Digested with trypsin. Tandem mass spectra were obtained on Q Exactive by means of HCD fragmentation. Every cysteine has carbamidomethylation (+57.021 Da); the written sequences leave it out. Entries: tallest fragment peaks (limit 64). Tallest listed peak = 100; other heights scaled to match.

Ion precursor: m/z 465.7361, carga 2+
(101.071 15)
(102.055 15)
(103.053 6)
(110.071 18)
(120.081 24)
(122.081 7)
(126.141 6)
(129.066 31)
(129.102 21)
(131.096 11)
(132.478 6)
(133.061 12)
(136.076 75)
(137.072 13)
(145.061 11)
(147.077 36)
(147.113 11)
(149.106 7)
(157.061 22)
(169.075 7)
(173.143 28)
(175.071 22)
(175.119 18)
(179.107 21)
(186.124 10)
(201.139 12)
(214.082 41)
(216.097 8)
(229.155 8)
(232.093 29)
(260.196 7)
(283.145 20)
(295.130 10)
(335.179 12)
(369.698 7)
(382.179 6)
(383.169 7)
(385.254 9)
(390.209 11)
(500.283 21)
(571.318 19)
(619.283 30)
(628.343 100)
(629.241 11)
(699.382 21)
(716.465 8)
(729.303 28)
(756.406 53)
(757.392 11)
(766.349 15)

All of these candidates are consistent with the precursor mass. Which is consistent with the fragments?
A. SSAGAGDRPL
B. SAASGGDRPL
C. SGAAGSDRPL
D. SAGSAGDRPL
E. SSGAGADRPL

SSGAGADRPL, option E. How many b and y ions does each candidate match? 6 for A, 3 for B, 5 for C, 5 for D and 9 for E.

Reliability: 0.99
Assignments: 101.07 [int(GA-CO)]; 129.07 [int(GA)]; 145.06 [int(SG)]; 147.08 [a2]; 157.06 [b2-H2O]; 175.07 [b2]; 214.08 [b3-H2O]; 216.10 [int(SGA)]; 229.16 [y2]; 232.09 [b3]; 369.70 [y8-H2O^2]; 385.25 [y3]; 500.28 [y4]; 571.32 [y5]; 628.34 [y6]; 699.38 [y7]; 756.41 [y8]